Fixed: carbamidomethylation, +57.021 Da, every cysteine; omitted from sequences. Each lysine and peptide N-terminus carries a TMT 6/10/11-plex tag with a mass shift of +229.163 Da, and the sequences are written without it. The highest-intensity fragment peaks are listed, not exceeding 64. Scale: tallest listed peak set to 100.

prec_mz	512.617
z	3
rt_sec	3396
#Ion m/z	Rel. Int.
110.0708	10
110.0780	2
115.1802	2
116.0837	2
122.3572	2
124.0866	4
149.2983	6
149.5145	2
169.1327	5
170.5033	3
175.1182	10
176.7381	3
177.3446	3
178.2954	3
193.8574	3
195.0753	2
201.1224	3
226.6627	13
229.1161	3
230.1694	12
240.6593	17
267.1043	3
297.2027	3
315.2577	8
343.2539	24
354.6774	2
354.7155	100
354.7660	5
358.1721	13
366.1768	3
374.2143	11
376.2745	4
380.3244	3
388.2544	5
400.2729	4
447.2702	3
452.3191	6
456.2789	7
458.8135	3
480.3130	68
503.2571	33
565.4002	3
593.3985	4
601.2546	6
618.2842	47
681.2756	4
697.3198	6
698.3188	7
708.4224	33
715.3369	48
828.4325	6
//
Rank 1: IHIDLPN[Deamidated]EQAR
Probability correct: 99%
PTMs: deamidation on N7
Intensity explained: 81%
Backbone bonds with an ion: 9 of 10
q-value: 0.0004
Source protein: 26S proteasome regulatory subunit 10B (PSMC6, P62333)
Taxon: Homo sapiens
Order taken from the database: Q9-A10
Fragment assignments: 110.0708 is immonium H | 175.1182 is y1 | 201.1224 is int(ID-CO) | 229.1161 is int(ID) | 230.1694 is whole tag | 240.6593 is b2²⁺ | 297.2027 is b3²⁺ | 315.2577 is a1 | 343.2539 is b1 | 354.7155 is b4²⁺ | 358.1721 is y6²⁺ | 366.1768 is int(HID) | 374.2143 is y3 | 452.3191 is a2 | 480.3130 is b2 | 503.2571 is y4 | 565.4002 is a3 | 593.3985 is b3 | 601.2546 is y5-NH3 | 618.2842 is y5 | 697.3198 is y6-H2O | 708.4224 is b4 | 715.3369 is y6

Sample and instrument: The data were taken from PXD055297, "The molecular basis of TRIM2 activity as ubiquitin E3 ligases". Species in the dataset: Homo sapiens and Mus musculus. Sample conditions: method: TMT isobaric labelling, high pH reversed-phase fractionation, nanoLC-MS/MS DDA; fraction: fraction 10. The digesting enzyme was trypsin. Fragmentation | HCD.